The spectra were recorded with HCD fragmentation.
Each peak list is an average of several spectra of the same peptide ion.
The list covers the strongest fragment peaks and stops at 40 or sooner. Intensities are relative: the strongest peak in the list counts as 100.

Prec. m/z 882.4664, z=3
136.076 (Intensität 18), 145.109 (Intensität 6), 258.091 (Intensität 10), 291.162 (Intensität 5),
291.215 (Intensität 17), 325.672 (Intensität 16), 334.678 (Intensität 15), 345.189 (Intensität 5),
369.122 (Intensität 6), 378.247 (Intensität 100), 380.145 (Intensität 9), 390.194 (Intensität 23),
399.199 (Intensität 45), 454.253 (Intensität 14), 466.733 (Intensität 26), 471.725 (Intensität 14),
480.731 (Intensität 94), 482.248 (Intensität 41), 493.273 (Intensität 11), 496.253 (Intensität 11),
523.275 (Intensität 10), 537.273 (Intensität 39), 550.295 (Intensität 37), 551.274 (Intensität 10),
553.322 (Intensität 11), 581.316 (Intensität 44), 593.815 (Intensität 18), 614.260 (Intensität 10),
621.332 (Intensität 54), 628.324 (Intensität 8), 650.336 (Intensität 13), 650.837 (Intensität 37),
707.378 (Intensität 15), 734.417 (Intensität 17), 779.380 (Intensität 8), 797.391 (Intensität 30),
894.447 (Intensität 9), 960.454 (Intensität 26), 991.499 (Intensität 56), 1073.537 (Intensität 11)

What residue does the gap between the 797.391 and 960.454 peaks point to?
A gap of 163.063 fits tyrosine (Y), residue mass 163.063.

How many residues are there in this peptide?
The peptide is 21 residues long.

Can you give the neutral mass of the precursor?
2644.377 Da [(m/z − 1.00728) × 3].

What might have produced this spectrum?
(itraq4)-EAHVSEYLLNILQPC(cam)IAGDSK(itraq4)
Estimated confidence: 99%

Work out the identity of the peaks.
Imm-Y = 136.076, intact tag = 145.109, int PC(cam) = 258.091, b4²⁺ = 291.162, y1 = 291.215, b5-H2O²⁺ = 325.672, b5²⁺ = 334.678, b2 = 345.189, y2 = 378.247, int SEY = 380.145, b6-H2O²⁺ = 390.194, b6²⁺ = 399.199, a3 = 454.253, b7-H2O²⁺ = 471.725, b7²⁺ = 480.731, b3 = 482.248, y3 = 493.273, y8²⁺ = 496.253, b8²⁺ = 537.273, y4 = 550.295, y9-H2O²⁺ = 551.274, a4 = 553.322, b4 = 581.316, b9²⁺ = 593.815, int PC(cam)IAGD = 614.260, y5 = 621.332, b5-H2O = 650.336, b10²⁺ = 650.837, b11²⁺ = 707.378, y6 = 734.417, b6-H2O = 779.380, b6 = 797.391, y7 = 894.447, b7 = 960.454, y8 = 991.499, b8 = 1073.537